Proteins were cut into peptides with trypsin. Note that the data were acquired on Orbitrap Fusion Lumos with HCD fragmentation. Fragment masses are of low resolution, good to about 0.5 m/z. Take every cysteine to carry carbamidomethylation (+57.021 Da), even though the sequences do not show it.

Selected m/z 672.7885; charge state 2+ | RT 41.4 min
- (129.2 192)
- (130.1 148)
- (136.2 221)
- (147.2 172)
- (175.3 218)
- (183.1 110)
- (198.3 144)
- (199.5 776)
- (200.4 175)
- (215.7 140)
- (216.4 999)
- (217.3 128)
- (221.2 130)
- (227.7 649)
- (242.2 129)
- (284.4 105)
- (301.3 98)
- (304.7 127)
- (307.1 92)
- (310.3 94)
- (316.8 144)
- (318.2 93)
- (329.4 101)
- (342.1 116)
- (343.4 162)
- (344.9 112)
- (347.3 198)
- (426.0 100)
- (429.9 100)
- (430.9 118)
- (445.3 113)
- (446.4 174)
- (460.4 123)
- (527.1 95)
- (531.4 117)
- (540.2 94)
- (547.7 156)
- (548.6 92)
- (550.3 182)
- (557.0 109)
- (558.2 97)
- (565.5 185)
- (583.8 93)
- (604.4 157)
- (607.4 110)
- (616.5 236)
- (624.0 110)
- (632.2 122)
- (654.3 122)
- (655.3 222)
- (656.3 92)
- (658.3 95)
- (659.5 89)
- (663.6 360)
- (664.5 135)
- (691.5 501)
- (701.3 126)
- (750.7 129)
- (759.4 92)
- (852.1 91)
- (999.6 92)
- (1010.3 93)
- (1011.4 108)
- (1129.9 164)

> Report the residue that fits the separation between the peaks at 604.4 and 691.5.
The gap equals 87.1 and corresponds to serine (S), which has a residue mass of 87.0.

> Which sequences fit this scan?
1) TNMFCSGSGVER: 0.99

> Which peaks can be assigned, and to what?
y1 +R 175.3, y4 +GVE 460.4, y6 +GS 604.4, y7 +S 691.5, y10^2 +MFC 565.5, b2 +TN 216.4, b3 +M 347.3, b5 +FC 654.3, b2-18 198.3, b3-18 329.4, precursor-18^2 663.6

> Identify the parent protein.
Lengsin (Lgsn, Q8CIX8), residues 379 to 390.

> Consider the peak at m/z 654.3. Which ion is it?
m/z 654.3 corresponds to b5, i.e. the first 5 residues (TNMFC), charge 1+.